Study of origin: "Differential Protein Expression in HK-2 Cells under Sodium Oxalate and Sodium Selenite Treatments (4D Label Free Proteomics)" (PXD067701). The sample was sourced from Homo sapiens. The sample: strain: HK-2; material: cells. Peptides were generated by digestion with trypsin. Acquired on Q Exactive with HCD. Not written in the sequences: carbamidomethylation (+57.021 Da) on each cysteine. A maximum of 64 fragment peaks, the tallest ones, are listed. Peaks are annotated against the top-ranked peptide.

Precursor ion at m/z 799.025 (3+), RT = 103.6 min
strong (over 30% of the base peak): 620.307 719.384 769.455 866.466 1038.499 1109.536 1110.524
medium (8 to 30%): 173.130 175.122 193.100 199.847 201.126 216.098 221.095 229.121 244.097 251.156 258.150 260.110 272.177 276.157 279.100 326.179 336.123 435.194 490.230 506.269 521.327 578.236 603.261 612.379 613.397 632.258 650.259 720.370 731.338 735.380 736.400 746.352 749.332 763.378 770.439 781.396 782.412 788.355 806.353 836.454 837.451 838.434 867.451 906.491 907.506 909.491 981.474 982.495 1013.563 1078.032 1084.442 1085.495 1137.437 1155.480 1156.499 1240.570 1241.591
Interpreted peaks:
y2 +EK: 276.157
y4 +MV: 506.269
y5 +N: 620.307
y6 +V: 719.384
y7 +F: 866.466
y8 +D: 981.474
y9 +G: 1038.499
y10 +A: 1109.536
y11 +M: 1240.570
b2 +MQ: 260.110
b6: 650.259
b7 +V: 749.332
b8 +G: 806.353
b10 +YD: 1084.442
b11 +A: 1155.480
y2-18: 258.150
b11-18: 1137.437
int AGD: 244.097
int GYD: 336.123
int VGYD: 435.194
Putative peptide: MQSSSEVGYDAMAGDFVNMVEK
Conf.: fairly high, 90%
Modified residues: none
Calculated monoisotopic mass: 2394.0178 Da
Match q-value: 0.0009
Source protein: 60 kDa heat shock protein, mitochondrial (HSPD1, P10809)
Residues: 495-516
Protein's organism: Homo sapiens
Precursor neutral mass: 2394.053 Da
Specificity: one end was not made by the enzyme